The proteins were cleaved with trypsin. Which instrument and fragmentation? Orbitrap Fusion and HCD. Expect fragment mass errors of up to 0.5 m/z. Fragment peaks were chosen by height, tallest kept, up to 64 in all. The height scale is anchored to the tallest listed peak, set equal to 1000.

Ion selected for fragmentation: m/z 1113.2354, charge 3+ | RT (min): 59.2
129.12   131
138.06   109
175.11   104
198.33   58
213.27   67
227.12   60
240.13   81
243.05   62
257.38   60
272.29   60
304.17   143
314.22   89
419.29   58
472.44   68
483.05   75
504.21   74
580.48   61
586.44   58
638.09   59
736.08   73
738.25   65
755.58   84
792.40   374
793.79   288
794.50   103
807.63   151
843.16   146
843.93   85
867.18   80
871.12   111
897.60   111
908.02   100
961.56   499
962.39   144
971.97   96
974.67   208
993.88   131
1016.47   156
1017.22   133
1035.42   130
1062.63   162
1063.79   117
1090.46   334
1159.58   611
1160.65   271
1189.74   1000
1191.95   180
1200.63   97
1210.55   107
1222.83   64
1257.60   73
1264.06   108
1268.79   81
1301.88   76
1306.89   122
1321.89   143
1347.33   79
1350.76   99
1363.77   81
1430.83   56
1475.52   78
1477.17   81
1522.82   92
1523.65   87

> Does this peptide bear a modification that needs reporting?
Negative.

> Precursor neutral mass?
Neutral mass: 3336.684 Da; formula: (m/z − 1.00728) × 3.

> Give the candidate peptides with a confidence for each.
KEKPLIQHPIDSQVAMSEFPAAQPLYDER
Confidence in the match: 99%

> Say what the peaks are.
ion	m/z
y1	175.11
b2-H2O	240.13
y2	304.17
y10²⁺	580.48
y6	792.40
b14²⁺	807.63
b15²⁺	843.16
b8	974.67
b18²⁺	1016.47
y9	1062.63
y9 M+1	1063.79
b19²⁺	1090.46
y10	1159.58
y10 M+1	1160.65
b22-H2O²⁺	1200.63
y26²⁺	1477.17
y13	1522.82
y13 M+1	1523.65

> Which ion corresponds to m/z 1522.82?
Ion y13 is the peak at m/z 1522.82: the last 13 residues (SEFPAAQPLYDER), charge 1+.